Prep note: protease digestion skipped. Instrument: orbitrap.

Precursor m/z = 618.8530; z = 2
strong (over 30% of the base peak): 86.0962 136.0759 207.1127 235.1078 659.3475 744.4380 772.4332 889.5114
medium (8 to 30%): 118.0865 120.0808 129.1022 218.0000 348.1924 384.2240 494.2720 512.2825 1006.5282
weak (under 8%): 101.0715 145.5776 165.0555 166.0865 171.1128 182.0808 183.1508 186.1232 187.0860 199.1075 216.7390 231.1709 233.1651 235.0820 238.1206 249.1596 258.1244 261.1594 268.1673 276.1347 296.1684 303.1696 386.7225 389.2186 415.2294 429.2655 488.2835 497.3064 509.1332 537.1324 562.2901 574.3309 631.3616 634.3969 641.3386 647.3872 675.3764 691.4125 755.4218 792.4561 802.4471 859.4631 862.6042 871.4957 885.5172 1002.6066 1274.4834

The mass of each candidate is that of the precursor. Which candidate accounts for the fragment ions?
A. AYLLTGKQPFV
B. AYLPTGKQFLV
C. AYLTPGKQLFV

Chosen: B (AYLPTGKQFLV). Series b and y, matched ions: 6 for A, 11 for B and 8 for C.

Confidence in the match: very strong
Explained peaks: imm. L/I 86.0962, imm. Q 101.0715, y1 118.0865, imm. F 120.0808, imm. Y 136.0759, int. PT-CO 171.1128, int. GK 186.1232, int. PT 199.1075, a2 207.1127, y2 231.1709, int. FL-CO 233.1651, b2 235.1078, int. FL 261.1594, int. QF 276.1347, b3 348.1924, int. PTGK 384.2240, int. QFL 389.2186, int. TGKQ 415.2294, y4-H2O 488.2835, int. PTGKQ 512.2825, y10-H2O 2+ 574.3309, y5 634.3969, int. PTGKQF 659.3475, y6 691.4125, y7 792.4561, b8 859.4631, y8-H2O 871.4957, y8 889.5114, y9 1002.6066, b9 1006.5282